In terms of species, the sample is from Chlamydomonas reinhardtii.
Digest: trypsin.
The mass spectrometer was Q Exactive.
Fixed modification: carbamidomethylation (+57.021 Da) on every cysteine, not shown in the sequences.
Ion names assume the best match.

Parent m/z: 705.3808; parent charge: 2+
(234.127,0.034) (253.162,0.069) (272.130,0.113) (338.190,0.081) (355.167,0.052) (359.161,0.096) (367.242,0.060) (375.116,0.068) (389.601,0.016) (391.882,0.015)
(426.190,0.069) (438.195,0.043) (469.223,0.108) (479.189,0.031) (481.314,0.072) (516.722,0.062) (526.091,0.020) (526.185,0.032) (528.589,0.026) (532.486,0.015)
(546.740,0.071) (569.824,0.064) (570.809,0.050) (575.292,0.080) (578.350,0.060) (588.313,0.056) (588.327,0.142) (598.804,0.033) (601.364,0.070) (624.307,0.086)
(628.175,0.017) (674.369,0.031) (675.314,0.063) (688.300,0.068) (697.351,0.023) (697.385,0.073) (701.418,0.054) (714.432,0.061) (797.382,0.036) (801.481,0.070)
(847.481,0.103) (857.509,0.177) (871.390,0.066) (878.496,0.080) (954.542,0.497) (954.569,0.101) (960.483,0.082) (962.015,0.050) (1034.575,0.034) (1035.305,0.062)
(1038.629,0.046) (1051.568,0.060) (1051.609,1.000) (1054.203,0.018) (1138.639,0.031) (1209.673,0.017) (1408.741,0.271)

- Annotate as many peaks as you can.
  1051.609 is y9; 954.542 is y8; 857.509 is y7; 588.327 is y4; 359.161 is b4; 569.824 is y10^2+; 701.418 is y5; 438.195 is b5-18; 1034.575 is y9-17; 1138.639 is y10; 1209.673 is y11

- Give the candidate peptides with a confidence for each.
  [Acetyl]-SAASPPGVLHLYR
Probability correct: 99%
Alternatives: none